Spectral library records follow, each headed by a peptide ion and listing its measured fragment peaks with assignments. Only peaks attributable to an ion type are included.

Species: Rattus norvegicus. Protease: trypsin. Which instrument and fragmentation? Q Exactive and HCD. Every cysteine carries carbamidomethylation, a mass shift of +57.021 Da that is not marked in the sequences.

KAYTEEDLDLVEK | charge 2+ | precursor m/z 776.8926
m/z 147.113 intensité 100 (y1)
m/z 200.139 intensité 37 (b2)
m/z 258.146 intensité 86 (y2-H2O)
m/z 276.155 intensité 83 (y2)
m/z 375.226 intensité 31 (y3)
m/z 488.310 intensité 40 (y4)
m/z 716.419 intensité 26 (y6)
m/z 960.496 intensité 36 (y8)
m/z 1065.469 intensité 90 (b9)
m/z 1089.525 intensité 39 (y9)
m/z 1178.557 intensité 50 (b10)
m/z 1190.577 intensité 64 (y10)
m/z 1277.628 intensité 26 (b11)
m/z 1353.639 intensité 80 (y11)
m/z 1424.680 intensité 50 (y12)
Confidence: 0.99